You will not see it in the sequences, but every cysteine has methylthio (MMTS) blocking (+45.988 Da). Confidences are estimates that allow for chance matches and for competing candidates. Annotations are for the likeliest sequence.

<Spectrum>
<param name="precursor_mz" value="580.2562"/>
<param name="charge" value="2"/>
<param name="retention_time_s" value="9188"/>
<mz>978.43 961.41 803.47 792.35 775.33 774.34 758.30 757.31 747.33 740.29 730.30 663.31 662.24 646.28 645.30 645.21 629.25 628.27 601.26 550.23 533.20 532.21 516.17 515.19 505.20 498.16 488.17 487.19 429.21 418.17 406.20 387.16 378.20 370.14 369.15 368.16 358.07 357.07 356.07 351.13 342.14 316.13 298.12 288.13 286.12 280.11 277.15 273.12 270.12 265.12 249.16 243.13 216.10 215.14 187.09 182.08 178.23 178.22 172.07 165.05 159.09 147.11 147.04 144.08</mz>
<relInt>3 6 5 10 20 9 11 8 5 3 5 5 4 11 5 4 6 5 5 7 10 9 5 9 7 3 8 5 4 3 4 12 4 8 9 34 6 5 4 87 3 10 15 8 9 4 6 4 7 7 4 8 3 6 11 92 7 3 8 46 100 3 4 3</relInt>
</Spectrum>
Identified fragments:
y1	182.08
y2	368.16
b2	172.07
b3	286.12
b4	387.16
b5	550.23
b6	663.31
b7	792.35
b8	978.43
b4-H2O	369.15
b4-NH3	370.14
b5-H2O	532.21
b5-NH3	533.20
b6-H2O	645.30
b6-NH3	646.28
b7-H2O	774.34
b7-NH3	775.33
b8-NH3	961.41
LE-CO internal	215.14
NT internal	216.10
LE internal	243.13
YL-CO internal	249.16
TY internal	265.12
GNT internal	273.12
YL internal	277.15
EW-CO internal	288.13
EW-H2O internal	298.12
EW internal	316.13
TYL internal	378.20
YLE internal	406.20
LEW internal	429.21
W immonium	159.09
Leading candidate: NGNTYLEWY
Posterior probability: 99%
Mods: none
Elemental formula: C54H70N12O17
Error: -0.3 ppm
Bonds covered: 7 of 8
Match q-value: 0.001
Specificity: one end was not made by the enzyme

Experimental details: This one is from Mus musculus. Conditions of this sample: strain: TSGFP trophoblast stem cell line; material: trophoblast stem cells; genotype: Tbl1x-3xFlag overexpression; treatment: PD0325901; dose: 3 µM; extract: anti-FLAG co-immunoprecipitation of nuclear extract, on-bead digest; method: Orbitrap Fusion Lumos. The sample was digested using trypsin. Fragmentation | HCD.